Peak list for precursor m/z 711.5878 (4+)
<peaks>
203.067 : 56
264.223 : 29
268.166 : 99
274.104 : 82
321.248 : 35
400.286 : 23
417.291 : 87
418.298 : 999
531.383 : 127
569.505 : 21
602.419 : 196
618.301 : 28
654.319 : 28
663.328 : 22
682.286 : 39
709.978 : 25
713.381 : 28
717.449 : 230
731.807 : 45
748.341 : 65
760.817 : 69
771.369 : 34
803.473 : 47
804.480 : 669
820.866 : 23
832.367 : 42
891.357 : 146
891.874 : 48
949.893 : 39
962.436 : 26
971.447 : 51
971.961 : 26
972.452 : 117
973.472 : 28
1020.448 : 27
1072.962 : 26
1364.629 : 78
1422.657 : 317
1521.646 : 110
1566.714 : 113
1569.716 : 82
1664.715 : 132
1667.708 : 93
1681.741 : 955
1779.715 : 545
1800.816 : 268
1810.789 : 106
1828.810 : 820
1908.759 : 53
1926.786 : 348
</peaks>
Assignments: 264.22: y2 +LK(+4.03) | 321.25: y3 +G | 418.30: y4 +P | 531.38: y5 +I | 602.42: y6 +A | 717.45: y7 +D | 804.48: y8 +S | 682.29: b7 | 731.81: b13++ | 1779.72: b16 +MAD | 1926.79: b17 +F | 1020.45: b18++ +L | 400.29: y4-H2O | 618.30: b12-H3PO4++ | 1364.63: b13-H3PO4 | 748.34: b14-H3PO4++ | 1566.71: b15-H3PO4 | 1681.74: b16-H3PO4 | 1828.81: b17-H3PO4 | 1908.76: b17-H2O | 971.45: b18-H3PO4++ | 203.07: internal-SD | 268.17: internal-IPG | 274.10: internal-SDA | 713.38: internal-PSTHQR(+6.02)
Shortlist:
* GSDPSTHQR(+6.02)PPS(+79.97)EMADFLSDAIPGLK(+4.03), probability 80%
* GSDPS(+79.97)THQR(+6.02)PPSEMADFLSDAIPGLK(+4.03), probability 10%
* GS(+79.97)DPSTHQR(+6.02)PPSEMADFLSDAIPGLK(+4.03), probability 5%
Localization is not certain.
Protein match: TBC1 domain family member 15 (TBC1D15, Q8TC07); Residues: 263-288

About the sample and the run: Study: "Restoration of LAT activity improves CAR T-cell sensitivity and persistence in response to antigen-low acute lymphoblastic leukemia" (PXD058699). The sample material stems from Homo sapiens. Proteolysis was carried out with trypsin. Instrument used: Q Exactive HF-X. Note that fragments of known charge are reported as if singly charged.